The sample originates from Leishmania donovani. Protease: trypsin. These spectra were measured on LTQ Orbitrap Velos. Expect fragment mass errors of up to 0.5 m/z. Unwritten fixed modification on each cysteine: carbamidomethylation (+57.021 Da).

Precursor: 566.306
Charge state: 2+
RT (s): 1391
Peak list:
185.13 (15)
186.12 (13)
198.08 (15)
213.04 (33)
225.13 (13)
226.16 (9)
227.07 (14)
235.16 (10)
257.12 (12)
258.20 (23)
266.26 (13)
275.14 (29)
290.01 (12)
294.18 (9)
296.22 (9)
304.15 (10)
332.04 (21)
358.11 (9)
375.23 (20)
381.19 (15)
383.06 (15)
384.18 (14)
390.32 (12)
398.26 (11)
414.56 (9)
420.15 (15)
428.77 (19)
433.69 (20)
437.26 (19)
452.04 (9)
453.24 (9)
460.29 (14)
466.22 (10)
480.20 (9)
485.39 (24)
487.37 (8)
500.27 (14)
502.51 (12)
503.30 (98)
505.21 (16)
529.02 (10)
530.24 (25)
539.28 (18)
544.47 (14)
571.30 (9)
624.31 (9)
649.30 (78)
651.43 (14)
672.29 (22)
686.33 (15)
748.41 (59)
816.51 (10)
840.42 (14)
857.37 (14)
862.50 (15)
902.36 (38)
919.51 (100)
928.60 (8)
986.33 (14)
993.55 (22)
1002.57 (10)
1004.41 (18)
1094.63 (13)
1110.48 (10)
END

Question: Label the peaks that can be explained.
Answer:
a2: 185.13
b2: 213.04
y2-18: 257.12
y2-17: 258.20
y2: 275.14
b4: 384.18
y3: 390.32
y9^2: 460.29
b5-17: 466.22
y4: 505.21
y6: 649.30
y7: 748.41
b9: 857.37
y8: 862.50
y9-17: 902.36
y9: 919.51

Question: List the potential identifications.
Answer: VLGNVSGDDKK
Confidence: 99%

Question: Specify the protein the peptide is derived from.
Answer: Proteasome activator PA28 C-terminal domain-containing protein (CGC20_0610, A0A504XDQ2), residues 946 to 956 (other genes whose proteins hold it: 2).

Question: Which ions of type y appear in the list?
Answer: y2, y3, y4, y6, y7, y8 and y9.

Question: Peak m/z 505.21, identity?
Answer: You are looking at y4 at m/z 505.21, which corresponds to the last 4 residues (DDKK), charge 1+.